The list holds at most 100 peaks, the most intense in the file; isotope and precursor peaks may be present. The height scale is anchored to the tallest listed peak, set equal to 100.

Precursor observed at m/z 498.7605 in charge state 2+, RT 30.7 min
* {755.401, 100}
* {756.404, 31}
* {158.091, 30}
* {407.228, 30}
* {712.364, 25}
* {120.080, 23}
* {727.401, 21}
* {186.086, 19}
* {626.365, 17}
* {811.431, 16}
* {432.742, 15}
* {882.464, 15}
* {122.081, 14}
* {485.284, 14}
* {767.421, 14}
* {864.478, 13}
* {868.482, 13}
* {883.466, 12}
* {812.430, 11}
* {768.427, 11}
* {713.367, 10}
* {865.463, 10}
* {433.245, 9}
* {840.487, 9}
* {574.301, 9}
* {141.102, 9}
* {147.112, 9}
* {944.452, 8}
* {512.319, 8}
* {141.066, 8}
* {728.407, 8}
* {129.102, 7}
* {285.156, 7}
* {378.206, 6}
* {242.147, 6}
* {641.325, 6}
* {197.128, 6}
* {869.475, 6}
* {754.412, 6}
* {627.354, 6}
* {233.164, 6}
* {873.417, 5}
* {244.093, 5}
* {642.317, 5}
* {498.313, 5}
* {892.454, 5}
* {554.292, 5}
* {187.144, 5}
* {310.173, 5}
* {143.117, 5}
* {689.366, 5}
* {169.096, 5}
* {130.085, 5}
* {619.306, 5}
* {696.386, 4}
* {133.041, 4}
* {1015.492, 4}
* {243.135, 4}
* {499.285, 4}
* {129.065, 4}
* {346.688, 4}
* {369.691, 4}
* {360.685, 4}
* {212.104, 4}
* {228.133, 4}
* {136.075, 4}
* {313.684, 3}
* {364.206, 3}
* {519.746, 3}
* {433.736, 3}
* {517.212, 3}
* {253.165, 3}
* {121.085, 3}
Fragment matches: 120.080 [imm. F]; 121.085 [imm. F isotope]; 129.102 [y1-H2O]; 130.085 [y1-NH3]; 136.075 [imm. Y]; 147.112 [y1]; 158.091 [a2]; 186.086 [b2]; 242.147 [int AVA]; 285.156 [b3]; 310.173 [y2]; 407.228 [y3]; 554.292 [y4]; 641.325 [y5]; 712.364 [y6]; 713.367 [y6 isotope]; 811.431 [y7]; 812.430 [y7 isotope]; 882.464 [y8]; 883.466 [y8 isotope]
Putative peptide: NAVASFPYK
Estimated probability: 0.99
PTMs: none
Elemental formula: C47H69N11O13
Mass error: -1.2 ppm
Matched intensity: 33%
Bonds covered: 8 of 8
Protein match: Dauer abnormal formation protein 25 (daf-25, Q9N3Q8)
Position in protein: 270-278
Species: Caenorhabditis elegans
Observed mass: 995.506 Da
Residues whose order the peaks leave open: none

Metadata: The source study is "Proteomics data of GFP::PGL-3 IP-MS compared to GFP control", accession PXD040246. In terms of species, the sample is from Caenorhabditis elegans. The sample: material: embryos; treatment: heat stress (26 °C); extract: GFP-Trap immunoprecipitation. Digested with trypsin. Instrument used: Orbitrap Exploris 480. Fragmentation used: HCD.